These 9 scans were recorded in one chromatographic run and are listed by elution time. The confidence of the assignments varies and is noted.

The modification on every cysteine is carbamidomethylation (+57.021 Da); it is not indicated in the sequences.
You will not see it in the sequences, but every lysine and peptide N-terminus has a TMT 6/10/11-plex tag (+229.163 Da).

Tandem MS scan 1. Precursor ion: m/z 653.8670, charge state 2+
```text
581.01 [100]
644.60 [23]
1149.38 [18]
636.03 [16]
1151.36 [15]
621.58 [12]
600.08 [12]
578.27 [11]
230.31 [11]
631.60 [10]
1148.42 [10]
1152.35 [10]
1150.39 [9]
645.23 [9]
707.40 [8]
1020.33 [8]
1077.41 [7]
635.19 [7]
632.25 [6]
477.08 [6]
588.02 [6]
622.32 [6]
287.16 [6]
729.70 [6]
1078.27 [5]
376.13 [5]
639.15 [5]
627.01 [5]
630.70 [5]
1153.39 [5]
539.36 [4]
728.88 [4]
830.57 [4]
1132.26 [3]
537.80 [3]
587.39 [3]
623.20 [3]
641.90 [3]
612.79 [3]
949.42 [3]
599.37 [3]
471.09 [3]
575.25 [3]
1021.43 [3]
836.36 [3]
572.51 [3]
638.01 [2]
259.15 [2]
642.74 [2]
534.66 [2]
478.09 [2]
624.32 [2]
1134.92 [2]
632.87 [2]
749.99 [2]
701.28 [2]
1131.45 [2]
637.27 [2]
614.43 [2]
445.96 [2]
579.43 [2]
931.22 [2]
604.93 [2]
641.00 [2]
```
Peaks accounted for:
376.13 y1+ +K
477.08 y2+ +T
578.27 y3+ +T
707.40 y4+ +E
836.36 y5+ +E
1020.33 y7+ +PS
287.16 b1+ +G
471.09 b3+ +PS
600.08 b4+ +E
259.15 a1+
701.28 a5+
644.60 p-H2O++
478.09 y2+ 13C
579.43 y3+ 13C
1021.43 y7+ 13C
Proposed peptide: GPSEETTK
Estimated confidence: very high, 99%
Intensity explained: 22%
Organism: Mus musculus

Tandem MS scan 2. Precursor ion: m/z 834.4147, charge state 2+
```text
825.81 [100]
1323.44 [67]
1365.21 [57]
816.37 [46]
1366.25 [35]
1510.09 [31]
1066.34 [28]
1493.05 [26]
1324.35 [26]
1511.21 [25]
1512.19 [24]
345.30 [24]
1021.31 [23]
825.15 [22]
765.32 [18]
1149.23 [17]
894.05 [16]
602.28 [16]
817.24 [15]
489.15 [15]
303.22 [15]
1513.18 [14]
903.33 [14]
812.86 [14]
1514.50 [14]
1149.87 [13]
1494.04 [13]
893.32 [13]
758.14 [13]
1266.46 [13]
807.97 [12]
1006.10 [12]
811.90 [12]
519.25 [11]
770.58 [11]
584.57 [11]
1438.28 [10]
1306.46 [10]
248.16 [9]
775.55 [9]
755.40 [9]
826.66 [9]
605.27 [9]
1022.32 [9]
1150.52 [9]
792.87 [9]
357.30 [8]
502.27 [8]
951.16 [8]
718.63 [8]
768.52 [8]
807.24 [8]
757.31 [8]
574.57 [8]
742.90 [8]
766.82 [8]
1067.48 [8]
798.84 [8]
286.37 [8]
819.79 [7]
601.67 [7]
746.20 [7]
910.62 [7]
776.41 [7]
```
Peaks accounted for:
303.22 y2+ +QR
519.25 y4+ +SE
903.33 y7+ +QQQ
1066.34 y8+ +Y
1266.46 y10+ +SL
1323.44 y11+ +G
345.30 b1+ +D
489.15 b3+ +GS
602.28 b4+ +L
765.32 b5+ +Y
893.32 b6+ +Q
1021.31 b7+ +Q
757.31 y6-H2O+
1306.46 y11-NH3+
825.81 p-H2O++
1022.32 b7+ 13C
1067.48 y8+ 13C
1324.35 y11+ 13C
Proposed peptide: DGSLYQQQSEQR
Estimated confidence: very high, 99%
Intensity explained: 39%
Organism: Mus musculus

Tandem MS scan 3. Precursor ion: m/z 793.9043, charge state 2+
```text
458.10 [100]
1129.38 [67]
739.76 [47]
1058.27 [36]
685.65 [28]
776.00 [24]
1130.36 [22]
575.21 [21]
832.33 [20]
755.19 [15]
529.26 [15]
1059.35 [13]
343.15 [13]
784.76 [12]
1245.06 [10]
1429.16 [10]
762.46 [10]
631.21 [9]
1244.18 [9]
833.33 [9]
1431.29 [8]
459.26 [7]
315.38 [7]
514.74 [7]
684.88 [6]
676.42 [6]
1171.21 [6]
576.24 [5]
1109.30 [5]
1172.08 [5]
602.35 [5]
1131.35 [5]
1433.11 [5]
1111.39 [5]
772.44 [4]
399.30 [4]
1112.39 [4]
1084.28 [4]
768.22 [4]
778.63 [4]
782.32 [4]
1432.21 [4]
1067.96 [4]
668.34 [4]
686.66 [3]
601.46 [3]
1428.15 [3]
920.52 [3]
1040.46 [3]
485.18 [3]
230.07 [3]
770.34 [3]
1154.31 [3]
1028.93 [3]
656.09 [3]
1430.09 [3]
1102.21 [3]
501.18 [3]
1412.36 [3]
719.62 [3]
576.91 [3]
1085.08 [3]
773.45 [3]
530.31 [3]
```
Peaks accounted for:
832.33 y10+
1058.27 y12+ +PE
1129.38 y13+ +A
1244.18 y14+ +D
343.15 b1+ +L
458.10 b2+ +D
529.26 b3+ +A
755.19 b5+ +PE
1084.28 b10+
1412.36 b14+
485.18 y5-H2O+
1040.46 y12-H2O+
1111.39 y13-H2O+
501.18 a3+
784.76 p-H2O++
459.26 b2+ 13C
530.31 b3+ 13C
833.33 y10+ 13C
1059.35 y12+ 13C
1130.36 y13+ 13C
Proposed peptide: LDAPEGGGGTSPSGR
Estimated confidence: very high, 99%
Intensity explained: 54%
Organism: Mus musculus

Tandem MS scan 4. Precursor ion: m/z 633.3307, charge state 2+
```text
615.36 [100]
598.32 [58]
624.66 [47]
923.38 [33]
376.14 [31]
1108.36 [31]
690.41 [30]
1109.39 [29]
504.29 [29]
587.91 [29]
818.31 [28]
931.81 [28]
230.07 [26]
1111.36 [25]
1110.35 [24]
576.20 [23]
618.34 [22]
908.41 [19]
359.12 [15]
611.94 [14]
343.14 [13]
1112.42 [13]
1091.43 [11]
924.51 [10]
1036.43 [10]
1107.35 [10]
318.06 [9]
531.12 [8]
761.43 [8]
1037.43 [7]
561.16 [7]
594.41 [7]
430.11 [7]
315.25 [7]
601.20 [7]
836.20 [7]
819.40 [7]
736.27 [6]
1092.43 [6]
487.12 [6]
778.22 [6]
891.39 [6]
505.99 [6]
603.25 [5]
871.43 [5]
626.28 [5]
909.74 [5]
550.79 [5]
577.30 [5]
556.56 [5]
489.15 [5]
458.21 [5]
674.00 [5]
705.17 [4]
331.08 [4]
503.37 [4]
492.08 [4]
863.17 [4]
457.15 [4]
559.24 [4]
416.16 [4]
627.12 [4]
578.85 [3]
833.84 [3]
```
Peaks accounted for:
576.20 y4+
705.17 y5+ +E
836.20 y6+ +M
923.38 y7+ +S
343.14 b1+ +L
561.16 b3+ +SM
690.41 b4+ +E
818.31 b5+ +Q
1091.43 b7+ +IC
318.06 y2-NH3+
559.24 y4-NH3+
315.25 a1+
624.66 p-H2O++
577.30 y4+ 13C
819.40 b5+ 13C
924.51 y7+ 13C
1092.43 b7+ 13C
Proposed peptide: LSMEQICR
Estimated confidence: very high, 99%
Intensity explained: 27%
Organism: Mus musculus

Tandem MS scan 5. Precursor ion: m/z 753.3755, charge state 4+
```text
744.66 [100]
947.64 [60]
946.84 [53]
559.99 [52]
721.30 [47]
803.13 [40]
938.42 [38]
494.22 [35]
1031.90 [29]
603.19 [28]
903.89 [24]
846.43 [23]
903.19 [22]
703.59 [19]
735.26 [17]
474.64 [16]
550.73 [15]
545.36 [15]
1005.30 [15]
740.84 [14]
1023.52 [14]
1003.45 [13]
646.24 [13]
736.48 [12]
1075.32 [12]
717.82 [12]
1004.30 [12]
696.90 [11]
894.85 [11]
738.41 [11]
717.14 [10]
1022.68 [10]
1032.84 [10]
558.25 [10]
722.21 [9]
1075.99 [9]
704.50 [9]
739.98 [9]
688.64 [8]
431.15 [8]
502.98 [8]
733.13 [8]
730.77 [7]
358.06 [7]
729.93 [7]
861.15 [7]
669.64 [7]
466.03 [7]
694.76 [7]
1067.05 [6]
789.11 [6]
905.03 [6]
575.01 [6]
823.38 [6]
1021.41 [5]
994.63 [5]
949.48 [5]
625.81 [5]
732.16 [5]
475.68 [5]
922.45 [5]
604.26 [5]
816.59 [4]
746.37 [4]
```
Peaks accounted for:
803.13 y15++
846.43 y16++ +S
903.89 y17++ +N
946.84 y18++ +S
1003.45 y19++ +L
1031.90 y20++ +G
1075.32 y21++ +S
545.36 b3+ +SEV
646.24 b4+ +T
733.13 b5+ +S
1005.30 b8+ +QSG
358.06 y3-NH3+
738.41 b13-H2O++
Proposed peptide: SEVTSQSGLSNSSDSLDSSTRPPSVTR
Estimated confidence: high, 90%
Intensity explained: 26%

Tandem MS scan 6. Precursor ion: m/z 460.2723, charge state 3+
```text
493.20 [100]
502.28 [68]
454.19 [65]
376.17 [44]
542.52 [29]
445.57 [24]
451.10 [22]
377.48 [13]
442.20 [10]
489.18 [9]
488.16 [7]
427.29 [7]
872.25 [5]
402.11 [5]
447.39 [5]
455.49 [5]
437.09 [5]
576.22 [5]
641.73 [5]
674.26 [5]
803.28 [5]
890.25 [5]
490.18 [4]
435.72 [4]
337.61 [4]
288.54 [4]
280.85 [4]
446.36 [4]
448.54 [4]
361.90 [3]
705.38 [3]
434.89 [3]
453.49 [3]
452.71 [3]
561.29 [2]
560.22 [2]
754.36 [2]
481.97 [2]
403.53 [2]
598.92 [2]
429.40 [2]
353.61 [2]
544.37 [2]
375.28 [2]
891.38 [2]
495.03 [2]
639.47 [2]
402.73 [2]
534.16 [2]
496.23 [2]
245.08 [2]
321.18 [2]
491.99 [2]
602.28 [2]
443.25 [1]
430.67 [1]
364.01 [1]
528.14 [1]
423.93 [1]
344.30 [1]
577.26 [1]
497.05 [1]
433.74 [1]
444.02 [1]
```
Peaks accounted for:
376.17 y1+ +K
576.22 y3+ +EA
705.38 y4+ +E
561.29 b3+ +FSP
674.26 b4+ +I
337.61 b4++
803.28 b5+ +E
402.11 b5++
502.28 b7++ or y7++
454.19 p-H2O+++
577.26 y3+ 13C
Proposed peptide: FSPIEEAK
Estimated confidence: moderate, 75%
Other possibilities: AEIMESIK [very low, 5%]

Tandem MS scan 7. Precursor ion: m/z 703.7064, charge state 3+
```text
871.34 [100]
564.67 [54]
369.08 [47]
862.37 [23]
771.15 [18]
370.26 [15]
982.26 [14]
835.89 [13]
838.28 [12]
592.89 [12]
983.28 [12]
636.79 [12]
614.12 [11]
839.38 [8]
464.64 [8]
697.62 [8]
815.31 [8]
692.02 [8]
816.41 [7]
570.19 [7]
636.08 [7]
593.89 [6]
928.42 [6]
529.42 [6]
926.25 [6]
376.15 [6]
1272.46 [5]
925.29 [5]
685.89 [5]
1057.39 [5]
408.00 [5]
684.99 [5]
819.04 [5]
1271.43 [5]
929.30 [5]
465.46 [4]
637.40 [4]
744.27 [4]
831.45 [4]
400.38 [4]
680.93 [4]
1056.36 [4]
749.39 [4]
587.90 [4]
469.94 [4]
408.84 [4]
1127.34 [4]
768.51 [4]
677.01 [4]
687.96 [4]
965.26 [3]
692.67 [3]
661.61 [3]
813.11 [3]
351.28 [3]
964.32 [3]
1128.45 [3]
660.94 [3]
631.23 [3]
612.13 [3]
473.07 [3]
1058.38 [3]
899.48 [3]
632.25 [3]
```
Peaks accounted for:
369.08 y3+ +PPR
612.13 y6+ +DGA
838.28 y8+ +PE
925.29 y9+ +S
982.26 y10+ +G
631.23 b4+
744.27 b5+ +L
815.31 b6+ +A
928.42 b7+ +L
464.64 b7++
564.67 b9++ +QA
592.89 b10++ +G
636.79 b11++ +S
749.39 b13++ +PE
835.89 b15++ +DG
871.34 b16++ +A
964.32 y10-H2O+
965.26 y10-NH3+
614.12 b4-NH3+
862.37 b16-H2O++ or b16-NH3++
697.62 p-H2O+++
370.26 y3+ 13C
929.30 b7+ 13C
Proposed peptide: MAQALALQAGSPEDGAPPR
Estimated confidence: very high, 99%
Intensity explained: 64%
Organism: Mus musculus

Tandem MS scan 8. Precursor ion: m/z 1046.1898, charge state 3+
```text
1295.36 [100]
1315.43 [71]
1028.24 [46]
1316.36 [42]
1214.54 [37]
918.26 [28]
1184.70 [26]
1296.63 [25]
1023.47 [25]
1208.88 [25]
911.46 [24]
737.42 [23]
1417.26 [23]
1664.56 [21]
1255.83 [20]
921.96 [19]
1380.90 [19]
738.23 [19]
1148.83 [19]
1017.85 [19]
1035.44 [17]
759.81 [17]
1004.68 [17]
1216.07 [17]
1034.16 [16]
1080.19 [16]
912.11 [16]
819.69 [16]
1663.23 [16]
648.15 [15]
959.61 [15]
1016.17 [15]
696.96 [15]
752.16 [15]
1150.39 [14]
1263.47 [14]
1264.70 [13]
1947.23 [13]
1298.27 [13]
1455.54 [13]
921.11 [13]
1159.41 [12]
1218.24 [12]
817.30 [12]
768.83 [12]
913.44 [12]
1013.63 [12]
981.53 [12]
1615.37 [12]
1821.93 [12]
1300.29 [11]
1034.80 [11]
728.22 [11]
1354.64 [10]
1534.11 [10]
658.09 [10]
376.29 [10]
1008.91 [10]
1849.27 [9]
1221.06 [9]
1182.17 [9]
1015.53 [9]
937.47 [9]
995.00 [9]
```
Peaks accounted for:
376.29 y1+ +K
918.26 y7+
1218.24 y10+ +NGE
1315.43 y11+ +P
658.09 y11++
737.42 y13++ +GT
1182.17 b8+
1295.36 b9+ +L
911.46 b15++
959.61 b16++ +P
1159.41 b20++
1380.90 b25++
728.22 y13-H2O++
1150.39 b20-H2O++
1214.54 b22-H2O++
1316.36 y11+ 13C
Proposed peptide: AMQNSEYELPAAEGTPNGEVGASDLK
Estimated confidence: high, 90%
Intensity explained: 37%
Organism: Mus musculus

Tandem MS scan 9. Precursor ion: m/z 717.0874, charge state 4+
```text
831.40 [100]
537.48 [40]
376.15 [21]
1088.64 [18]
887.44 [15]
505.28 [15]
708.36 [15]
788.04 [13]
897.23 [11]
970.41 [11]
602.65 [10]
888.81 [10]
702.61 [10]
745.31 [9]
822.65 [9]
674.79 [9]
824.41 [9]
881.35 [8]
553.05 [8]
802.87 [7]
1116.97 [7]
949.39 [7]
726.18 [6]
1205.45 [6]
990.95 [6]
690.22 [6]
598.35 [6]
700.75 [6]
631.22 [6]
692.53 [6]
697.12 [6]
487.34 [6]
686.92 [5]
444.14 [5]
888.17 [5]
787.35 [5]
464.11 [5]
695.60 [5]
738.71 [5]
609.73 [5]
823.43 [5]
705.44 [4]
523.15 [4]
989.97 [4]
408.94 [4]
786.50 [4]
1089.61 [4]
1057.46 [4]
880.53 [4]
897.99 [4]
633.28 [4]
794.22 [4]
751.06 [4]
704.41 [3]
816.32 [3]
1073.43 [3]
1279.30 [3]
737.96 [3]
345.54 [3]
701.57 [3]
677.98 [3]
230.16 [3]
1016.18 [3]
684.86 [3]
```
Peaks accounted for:
376.15 y1+ +K
505.28 y2+ +E
633.28 y3+ +Q
690.22 y4+ +G
674.79 y9++
802.87 y11++ +EQ
831.40 y12++ +G
897.23 y13++ +M
989.97 y14++ +W
816.32 b6+
887.44 b7+ +A
1073.43 b8+ +W
537.48 b8++
631.22 b10++ +MG
824.41 b13++ +EQE
881.35 b14++ +L
949.39 b15++ +H
1088.64 b17++ +MM(ox)
822.65 y12-H2O++
Proposed peptide: DAAEAEAWMGEQELHMM(ox)GQEK
Estimated confidence: low, 50%
Other possibilities: DAAEAEAWMGEQELHM(ox)MGQEK [low, 50%]

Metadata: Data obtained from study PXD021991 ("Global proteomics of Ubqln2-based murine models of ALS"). Species in the dataset: Homo sapiens and Mus musculus. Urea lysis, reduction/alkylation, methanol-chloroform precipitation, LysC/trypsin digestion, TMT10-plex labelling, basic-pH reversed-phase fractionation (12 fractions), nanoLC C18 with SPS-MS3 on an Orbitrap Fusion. Sample conditions: material: hippocampus; tmt channels: Ubqln2 knockout and wild type littermates mixed; method: TMT10-plex SPS-MS3, Orbitrap Fusion; fraction: 8. Digestion protease: trypsin. Spectra were acquired by CID fragmentation. Fragment m/z values are accurate only to about 0.5.